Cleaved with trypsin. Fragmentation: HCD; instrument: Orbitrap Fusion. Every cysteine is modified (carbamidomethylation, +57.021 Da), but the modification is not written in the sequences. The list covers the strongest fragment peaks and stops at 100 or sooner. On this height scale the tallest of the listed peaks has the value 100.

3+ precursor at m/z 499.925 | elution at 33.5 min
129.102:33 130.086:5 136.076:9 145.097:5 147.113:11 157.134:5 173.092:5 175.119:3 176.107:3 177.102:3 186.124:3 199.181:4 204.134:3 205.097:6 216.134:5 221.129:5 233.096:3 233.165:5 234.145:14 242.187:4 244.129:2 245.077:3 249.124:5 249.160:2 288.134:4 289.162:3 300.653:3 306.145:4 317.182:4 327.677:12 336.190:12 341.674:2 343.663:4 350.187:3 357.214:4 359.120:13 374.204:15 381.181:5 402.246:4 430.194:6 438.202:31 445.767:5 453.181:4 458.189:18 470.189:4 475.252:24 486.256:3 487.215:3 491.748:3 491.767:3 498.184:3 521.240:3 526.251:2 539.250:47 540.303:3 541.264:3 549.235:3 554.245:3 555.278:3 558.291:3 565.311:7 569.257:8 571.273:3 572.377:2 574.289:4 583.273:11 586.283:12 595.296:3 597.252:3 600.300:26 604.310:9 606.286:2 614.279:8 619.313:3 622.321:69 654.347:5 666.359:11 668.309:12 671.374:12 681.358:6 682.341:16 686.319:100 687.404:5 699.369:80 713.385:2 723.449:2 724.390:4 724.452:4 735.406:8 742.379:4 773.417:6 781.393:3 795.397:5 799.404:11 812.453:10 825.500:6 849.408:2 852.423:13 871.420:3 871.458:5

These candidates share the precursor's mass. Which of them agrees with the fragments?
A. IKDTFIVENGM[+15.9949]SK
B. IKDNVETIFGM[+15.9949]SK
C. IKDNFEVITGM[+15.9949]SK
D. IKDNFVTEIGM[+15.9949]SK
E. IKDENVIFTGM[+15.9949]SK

IKDENVIFTGM[+15.9949]SK, choice E. Matched fragment ions of the b and y series: 7 for A, 10 for B, 8 for C, 7 for D and 16 for E.

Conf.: 99%
Labelled peaks: 129.102 [y1-H2O], 130.086 [y1-NH3], 147.113 [y1], 216.134 [y2-H2O], 221.129 [int. FT-CO], 234.145 [y2], 242.187 [b2], 244.129 [int. KD], 245.077 [int. DE], 249.124 [int. FT], 288.134 [int. FTG-H2O], 300.653 [b5++], 306.145 [int. FTG], 317.182 [y3-CH4SO], 341.674 [b6-NH3++], 343.663 [y6++], 350.187 [b6++], 357.214 [b3], 359.120 [int. DEN], 374.204 [y4-CH4SO], 381.181 [y3], 438.202 [y4], 453.181 [int. FTGM[+15.9949]], 458.189 [int. DENV], 475.252 [y5-CH4SO], 486.256 [b4], 487.215 [int. KDEN], 521.240 [y5-H2O], 539.250 [y5], 583.273 [b5-NH3], 600.300 [b5], 622.321 [y6-CH4SO], 668.309 [y6-H2O], 671.374 [a6], 681.358 [b6-H2O], 682.341 [b6-NH3], 686.319 [y6], 699.369 [b6], 735.406 [y7-CH4SO], 781.393 [y7-H2O], 799.404 [y7], 812.453 [b7]
Another precursor seems to contribute: FGETYINR, charge 2, m/z 500.25; its peaks: 175.119 [y1], 205.097 [b2], 289.162 [y2], 402.246 [y3], 565.311 [y4], 666.359 [y5], 795.397 [y6], 852.423 [y7]